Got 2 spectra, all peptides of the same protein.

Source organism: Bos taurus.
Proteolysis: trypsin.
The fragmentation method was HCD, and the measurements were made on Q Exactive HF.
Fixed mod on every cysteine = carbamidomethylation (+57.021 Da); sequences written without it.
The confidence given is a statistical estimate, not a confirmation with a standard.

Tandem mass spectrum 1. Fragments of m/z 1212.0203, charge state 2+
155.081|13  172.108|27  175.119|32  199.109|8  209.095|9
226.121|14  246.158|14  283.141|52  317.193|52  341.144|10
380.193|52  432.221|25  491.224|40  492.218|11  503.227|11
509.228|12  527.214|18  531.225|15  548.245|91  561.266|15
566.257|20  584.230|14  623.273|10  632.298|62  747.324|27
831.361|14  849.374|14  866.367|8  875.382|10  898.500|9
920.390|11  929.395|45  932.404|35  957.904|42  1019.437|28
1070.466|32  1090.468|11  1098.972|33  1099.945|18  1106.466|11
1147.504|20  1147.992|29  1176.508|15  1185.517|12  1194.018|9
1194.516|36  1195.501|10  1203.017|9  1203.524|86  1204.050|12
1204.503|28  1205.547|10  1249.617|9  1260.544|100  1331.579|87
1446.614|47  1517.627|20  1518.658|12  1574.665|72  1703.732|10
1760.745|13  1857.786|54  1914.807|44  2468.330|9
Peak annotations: 155.081 (int(PG)), 175.119 (y1), 199.109 (a2), 209.095 (b2-H2O), 226.121 (int(PQ)), 246.158 (y2), 283.141 (int(GPQ)), 317.193 (y3), 341.144 (int(GPGE)), 380.193 (int(PGPQ)), 432.221 (y4), 491.224 (b5-H2O), 509.228 (b5), 548.245 (b6-H2O), 561.266 (y5), 566.257 (b6), 632.298 (y6), 747.324 (y7), 831.361 (b9-H2O), 849.374 (b9), 875.382 (y8), 920.390 (y20-H2O++), 929.395 (y20++), 932.404 (y9), 957.904 (y21++), 1019.437 (y10), 1070.466 (y23++), 1090.468 (y24-NH3++), 1098.972 (y24++), 1106.466 (y11), 1147.504 (y25++), 1185.517 (y12-H2O), 1203.017 (prec-H2O++), 1203.524 (y12), 1260.544 (y13), 1331.579 (y14), 1446.614 (y15), 1517.627 (y16), 1574.665 (y17), 1703.732 (y18), 1760.745 (y19), 1857.786 (y20), 1914.807 (y21)
Top hit: EPGPQGPGEGADAGPSSGQDAEDAAR [very high, 99%]

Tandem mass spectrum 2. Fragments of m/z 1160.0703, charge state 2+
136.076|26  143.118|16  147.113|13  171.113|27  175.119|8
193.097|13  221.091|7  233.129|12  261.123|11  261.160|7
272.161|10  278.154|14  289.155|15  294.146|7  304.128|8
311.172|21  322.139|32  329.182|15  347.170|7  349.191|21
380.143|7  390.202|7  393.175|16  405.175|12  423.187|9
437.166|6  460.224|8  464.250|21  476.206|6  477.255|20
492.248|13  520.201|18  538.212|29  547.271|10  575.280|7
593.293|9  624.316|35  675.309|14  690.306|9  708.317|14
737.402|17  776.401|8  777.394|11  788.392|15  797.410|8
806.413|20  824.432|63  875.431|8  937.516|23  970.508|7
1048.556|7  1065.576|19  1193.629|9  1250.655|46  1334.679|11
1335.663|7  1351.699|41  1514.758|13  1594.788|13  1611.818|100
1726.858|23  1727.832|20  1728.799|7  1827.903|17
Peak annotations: 136.076 (immonium Y), 143.118 (a2), 147.113 (y1), 171.113 (b2), 193.097 (int(GY-CO)), 221.091 (int(GY)), 261.123 (y2-NH3), 261.160 (int(LF)), 272.161 (b3), 278.154 (y2), 304.128 (int(TGY-H2O)), 311.172 (b4-H2O), 322.139 (int(TGY)), 329.182 (b4), 347.170 (int(FQA)), 349.191 (y3), 380.143 (int(YTD)), 423.187 (int(TGYT)), 437.166 (int(GYTD)), 460.224 (y4-NH3), 464.250 (a5), 492.248 (b5), 575.280 (b6-H2O), 593.293 (b6), 624.316 (y5), 675.309 (int(PYTGQQ)), 690.306 (b7-H2O), 708.317 (b7), 737.402 (y6), 797.410 (y14-H2O++), 806.413 (y14++), 824.432 (y7), 937.516 (y8), 1048.556 (y9-NH3), 1065.576 (y9), 1193.629 (y10), 1250.655 (y11), 1334.679 (y12-NH3), 1351.699 (y12), 1514.758 (y13), 1594.788 (y14-NH3), 1611.818 (y14), 1726.858 (y15), 1827.903 (y16)
Top hit: AVTGYTDPYTGQQISLFQAMK [very high, 99%]

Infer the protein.
Epiplakin 1 (EPPK1, A0A3Q1LMV9).